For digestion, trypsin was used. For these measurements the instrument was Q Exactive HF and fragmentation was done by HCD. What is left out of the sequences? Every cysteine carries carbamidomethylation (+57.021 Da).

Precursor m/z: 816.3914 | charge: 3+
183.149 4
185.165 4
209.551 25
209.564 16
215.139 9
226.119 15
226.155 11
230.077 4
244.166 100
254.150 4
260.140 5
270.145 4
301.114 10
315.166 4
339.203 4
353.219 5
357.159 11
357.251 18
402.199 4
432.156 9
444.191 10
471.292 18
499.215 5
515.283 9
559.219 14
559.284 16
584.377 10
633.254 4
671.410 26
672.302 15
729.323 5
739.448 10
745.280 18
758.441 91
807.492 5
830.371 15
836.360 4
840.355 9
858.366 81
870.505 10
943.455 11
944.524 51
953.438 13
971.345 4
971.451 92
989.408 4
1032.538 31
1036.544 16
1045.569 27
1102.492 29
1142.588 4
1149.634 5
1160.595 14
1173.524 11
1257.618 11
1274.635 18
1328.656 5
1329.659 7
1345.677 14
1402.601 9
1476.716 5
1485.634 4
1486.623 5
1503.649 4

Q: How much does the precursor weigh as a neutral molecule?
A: 2446.152 Da, calculated as (m/z − 1.00728) × 3.

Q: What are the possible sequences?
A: LPQMSDGEIMANDTWSSLNLPK - 99%

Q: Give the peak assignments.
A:
m/z 244.166: y2
m/z 971.451: b9
m/z 758.441: y7
m/z 858.366: b8
m/z 944.524: y8
m/z 1102.492: b10
m/z 1045.569: y9
m/z 671.410: y6
m/z 1274.635: y11
m/z 357.251: y3
m/z 471.292: y4
m/z 226.119: internal-PQ
m/z 830.371: a8
m/z 672.302: b6
m/z 1160.595: y10
m/z 559.219: internal-PQMSD
m/z 1345.677: y12
m/z 953.438: b9-H2O
m/z 1257.618: y11-NH3
m/z 226.155: y2-H2O
m/z 1173.524: b11
m/z 943.455: a9
m/z 357.159: internal-PQM
m/z 444.191: internal-PQMS
m/z 584.377: y5
m/z 301.114: internal-AND
m/z 840.355: b8-H2O
m/z 432.156: internal-MAND
m/z 1402.601: b13
m/z 1329.659: y12-NH3 iso1
m/z 1328.656: y12-NH3
m/z 1476.716: y13
m/z 1486.623: b14-NH3
m/z 729.323: b7
m/z 1503.649: b14
m/z 315.166: internal-SLN
m/z 1485.634: b14-H2O
m/z 339.203: b3
m/z 230.077: internal-ND
m/z 402.199: internal-SSLN
m/z 183.149: a2
m/z 1142.588: y10-H2O

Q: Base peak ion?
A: mz=244.166; ion=y2; description=the last 2 residues (PK), charge 1+